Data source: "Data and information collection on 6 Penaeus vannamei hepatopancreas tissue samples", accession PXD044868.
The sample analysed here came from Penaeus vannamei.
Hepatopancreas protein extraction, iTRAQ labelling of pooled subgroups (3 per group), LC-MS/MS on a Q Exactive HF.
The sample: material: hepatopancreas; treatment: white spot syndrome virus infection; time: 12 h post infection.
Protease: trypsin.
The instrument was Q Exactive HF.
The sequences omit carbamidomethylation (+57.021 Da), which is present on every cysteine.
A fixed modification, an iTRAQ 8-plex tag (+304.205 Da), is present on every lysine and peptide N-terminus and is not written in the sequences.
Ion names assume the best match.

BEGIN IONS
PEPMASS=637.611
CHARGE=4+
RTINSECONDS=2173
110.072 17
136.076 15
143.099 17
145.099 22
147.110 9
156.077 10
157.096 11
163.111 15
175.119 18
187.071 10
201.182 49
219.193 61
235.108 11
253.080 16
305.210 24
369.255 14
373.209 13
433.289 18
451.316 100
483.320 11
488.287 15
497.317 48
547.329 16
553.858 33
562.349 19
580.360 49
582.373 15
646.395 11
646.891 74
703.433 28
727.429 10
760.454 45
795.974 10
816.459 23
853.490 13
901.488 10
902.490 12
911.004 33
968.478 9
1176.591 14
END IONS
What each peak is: 451.316 [y1] | 580.360 [y2] | 727.429 [y3] | 369.255 [b1++] | 433.289 [b2++] | 497.317 [b3++] | 553.858 [b4++] | 582.373 [b5++] | 646.891 [b6++] | 703.433 [b7++] | 760.454 [b8++] | 795.974 [b9++] | 853.490 [b10++] | 911.004 [b11++] | 562.349 [y2-H2O] | 902.490 [b11-NH3++] | 187.071 [internal-GE] | 305.210 [whole tag]
Candidates: {"KQQIGELNADDFEK": "high"}
Modified residues: only the fixed ones
Monoisotopic mass: 2546.4108 Da
Share of listed intensity explained: 58%
Cleavages seen: 13 of 13
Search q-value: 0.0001
Termini: one end was not made by the enzyme
Order taken from the database: none